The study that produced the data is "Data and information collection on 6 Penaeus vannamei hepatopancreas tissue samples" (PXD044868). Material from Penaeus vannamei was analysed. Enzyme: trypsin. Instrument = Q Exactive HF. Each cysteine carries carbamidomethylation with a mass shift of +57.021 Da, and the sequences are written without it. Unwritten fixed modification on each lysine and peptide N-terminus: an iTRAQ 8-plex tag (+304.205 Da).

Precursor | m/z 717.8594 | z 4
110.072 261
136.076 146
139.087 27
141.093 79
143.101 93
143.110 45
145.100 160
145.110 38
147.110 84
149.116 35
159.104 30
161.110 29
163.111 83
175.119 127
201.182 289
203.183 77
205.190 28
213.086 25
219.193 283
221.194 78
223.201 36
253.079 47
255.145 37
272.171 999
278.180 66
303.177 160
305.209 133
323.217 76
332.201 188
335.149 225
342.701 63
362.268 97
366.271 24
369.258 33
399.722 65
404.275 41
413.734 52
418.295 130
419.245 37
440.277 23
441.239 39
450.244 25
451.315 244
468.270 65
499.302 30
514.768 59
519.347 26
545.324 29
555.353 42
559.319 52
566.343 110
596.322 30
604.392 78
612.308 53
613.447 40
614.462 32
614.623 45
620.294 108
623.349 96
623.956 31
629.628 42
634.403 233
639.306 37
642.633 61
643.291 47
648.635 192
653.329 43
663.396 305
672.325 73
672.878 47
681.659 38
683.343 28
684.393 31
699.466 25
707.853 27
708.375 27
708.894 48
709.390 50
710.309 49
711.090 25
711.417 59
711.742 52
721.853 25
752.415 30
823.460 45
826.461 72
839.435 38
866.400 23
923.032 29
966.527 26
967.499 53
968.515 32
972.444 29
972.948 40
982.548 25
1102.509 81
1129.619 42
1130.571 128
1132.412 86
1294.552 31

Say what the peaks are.
H immonium 110.072
Y immonium 136.076
b2++ 278.180
whole tag 305.209
y3++ 332.201
b3++ 342.701
b4++ 399.722
y4++ 413.734
b1 418.295
b5-H2O++ 441.239
b5++ 450.244
y1 451.315
b6++ 514.768
b2 555.353
y2 566.343
b13+++ 629.628
b14+++ 648.635
b8++ 653.329
y3 663.396
b15+++ 681.659
b3 684.393
b9++ 721.853
y4 826.461
b12-H2O++ 866.400
b14++ 972.444
b14++ isotope 972.948
y6 982.548

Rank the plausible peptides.
LHENTEYNHYGSHGVYPDK [firm, 99%]

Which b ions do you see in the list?
b1, b2, b3, b4, b5, b6, b8, b9, b13, b14 and b15.

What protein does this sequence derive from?
Hemocyanin (A0A1Y0DT76), residues 606 to 624 (not unique: other genes encoding it, 4).

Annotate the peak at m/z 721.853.
m/z 721.853 corresponds to b9++, i.e. the first 9 residues (LHENTEYNH), charge 2+.